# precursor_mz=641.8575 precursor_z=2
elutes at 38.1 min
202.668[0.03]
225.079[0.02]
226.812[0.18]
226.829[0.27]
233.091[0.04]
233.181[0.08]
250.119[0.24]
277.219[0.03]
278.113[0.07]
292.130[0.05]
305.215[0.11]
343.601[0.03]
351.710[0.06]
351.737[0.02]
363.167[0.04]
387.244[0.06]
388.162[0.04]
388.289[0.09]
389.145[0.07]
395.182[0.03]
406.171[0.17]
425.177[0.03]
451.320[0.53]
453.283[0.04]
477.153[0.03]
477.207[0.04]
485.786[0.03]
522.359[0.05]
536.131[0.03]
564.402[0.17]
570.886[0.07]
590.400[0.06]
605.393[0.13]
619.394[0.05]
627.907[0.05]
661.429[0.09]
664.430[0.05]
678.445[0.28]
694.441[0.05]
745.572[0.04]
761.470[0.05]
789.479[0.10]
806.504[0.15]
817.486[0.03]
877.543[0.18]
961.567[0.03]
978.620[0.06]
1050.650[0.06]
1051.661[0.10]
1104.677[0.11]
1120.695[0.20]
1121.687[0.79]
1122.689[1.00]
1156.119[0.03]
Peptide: NYQAQNLK[TMTpro]
Match confidence: very high
Other contenders: nothing close
Modified residues: a TMTpro tag on K8
Chemical formula: C50[13C]7H92N14[15N]2O17
Precursor error: +0.2 ppm
Share of listed intensity explained: 34%
Backbone bonds with an ion: 6 of 7
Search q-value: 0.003
Protein match: FHA domain-containing protein (Bd0474, Q6MQJ2)
Position in protein: 577-584
Precursor neutral mass: 1281.700 Da
Residues whose order the peaks leave open: N1-Y2
Peak assignments:
y1	451.320
y2	564.402
y3	678.445
y4	806.504
y5	877.543
b2	278.113
b3	406.171
b4	477.207
y4-NH3	789.479
b3-H2O	388.162
b3-NH3	389.145
a2	250.119
int. YQA	363.167
whole tag	305.215

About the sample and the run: Proteolysis was carried out with trypsin. Spectra were acquired on Orbitrap Fusion Lumos.